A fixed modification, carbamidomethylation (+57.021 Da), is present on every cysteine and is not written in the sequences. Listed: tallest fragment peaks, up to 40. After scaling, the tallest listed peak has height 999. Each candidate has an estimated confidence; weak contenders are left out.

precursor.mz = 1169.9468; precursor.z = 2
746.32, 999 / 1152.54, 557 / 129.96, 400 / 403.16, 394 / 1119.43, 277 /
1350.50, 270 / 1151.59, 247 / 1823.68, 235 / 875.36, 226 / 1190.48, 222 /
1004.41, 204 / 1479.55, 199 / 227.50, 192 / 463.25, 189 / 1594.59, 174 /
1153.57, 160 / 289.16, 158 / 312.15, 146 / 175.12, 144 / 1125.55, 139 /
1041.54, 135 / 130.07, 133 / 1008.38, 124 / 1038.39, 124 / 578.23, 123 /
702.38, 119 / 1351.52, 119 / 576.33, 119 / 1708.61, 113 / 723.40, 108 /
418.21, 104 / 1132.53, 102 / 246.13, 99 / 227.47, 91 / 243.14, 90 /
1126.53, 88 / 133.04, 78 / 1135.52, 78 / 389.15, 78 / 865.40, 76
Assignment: LECIDNDECADEEPACEGGR
ID confidence: 99%
Modified residues: only the fixed ones; Calculated monoisotopic mass: 2337.8784 Da; Bond coverage: 15 of 19; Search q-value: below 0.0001; Taxon: Bos taurus; Neutral mass: 2337.879 Da; Order not fixed by the main ion series: L1-E2, I4-D5, P14-A15
Identified fragments:
imm. C(cam): 133.04
y1: 175.12
b2: 243.14
y3: 289.16
internal-CID: 389.15
b3: 403.16
y4: 418.21
y5: 578.23
y7: 746.32
y8: 875.36
y9: 1004.41
y10: 1119.43
y11: 1190.48
y12: 1350.50
y13: 1479.55
y14: 1594.59
y15: 1708.61

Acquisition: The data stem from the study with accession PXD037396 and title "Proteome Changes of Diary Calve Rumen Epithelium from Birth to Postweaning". The sample is from Bos taurus. Sample details: strain: Holstein; material: rumen epithelium. Protein cleavage by trypsin. MS instrument: Q Exactive HF | fragmentation: HCD.